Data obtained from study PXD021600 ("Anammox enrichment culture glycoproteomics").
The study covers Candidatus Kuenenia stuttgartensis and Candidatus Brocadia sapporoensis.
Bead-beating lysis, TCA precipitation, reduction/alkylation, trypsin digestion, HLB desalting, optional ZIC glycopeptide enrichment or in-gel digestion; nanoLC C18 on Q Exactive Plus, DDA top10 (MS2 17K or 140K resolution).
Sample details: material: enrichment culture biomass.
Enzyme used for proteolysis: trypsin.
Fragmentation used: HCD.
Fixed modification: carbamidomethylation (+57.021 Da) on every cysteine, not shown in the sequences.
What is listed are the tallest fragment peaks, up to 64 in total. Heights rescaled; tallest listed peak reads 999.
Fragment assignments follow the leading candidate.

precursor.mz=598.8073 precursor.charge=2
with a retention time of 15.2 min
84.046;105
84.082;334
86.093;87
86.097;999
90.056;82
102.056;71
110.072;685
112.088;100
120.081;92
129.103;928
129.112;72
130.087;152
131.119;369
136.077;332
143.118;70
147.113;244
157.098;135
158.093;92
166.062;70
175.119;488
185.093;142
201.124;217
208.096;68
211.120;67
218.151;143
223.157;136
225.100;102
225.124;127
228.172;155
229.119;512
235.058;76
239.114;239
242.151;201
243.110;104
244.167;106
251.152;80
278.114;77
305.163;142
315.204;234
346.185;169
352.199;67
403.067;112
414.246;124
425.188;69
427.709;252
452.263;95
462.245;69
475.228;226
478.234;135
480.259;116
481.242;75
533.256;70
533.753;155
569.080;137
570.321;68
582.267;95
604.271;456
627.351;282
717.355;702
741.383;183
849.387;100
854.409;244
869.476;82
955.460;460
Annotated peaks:
175.119 y1+ +R
346.185 y3+ +GN
475.228 y4+ +E
604.271 y5+ +E
717.355 y6+ +I
854.409 y7+ +H
427.709 y7++
955.460 y8+ +T
478.234 y8++
242.151 b2+ +IQ
480.259 b4+ +TH
158.093 y1-NH3+
533.256 y9-H2O++
533.753 y9-NH3++
225.124 b2-NH3+
462.245 b4-H2O+
315.204 a3+
452.263 a4+
211.120 internal TH-CO
223.157 internal HI-CO
239.114 internal TH
251.152 internal HI
352.199 internal THI
481.242 internal THIE
84.046 imm(E-H2O)
86.097 imm(L/I)
102.056 imm(E)
110.072 imm(H)
112.088 imm(R-NH3)
Likeliest peptide: IQTHIEEGNR - high, 99%
Modifications: none
Elemental formula: C49H81N17O18
Calculated mass: 1195.5945 Da
Precursor mass error: +4.6 ppm
Explained intensity: 53%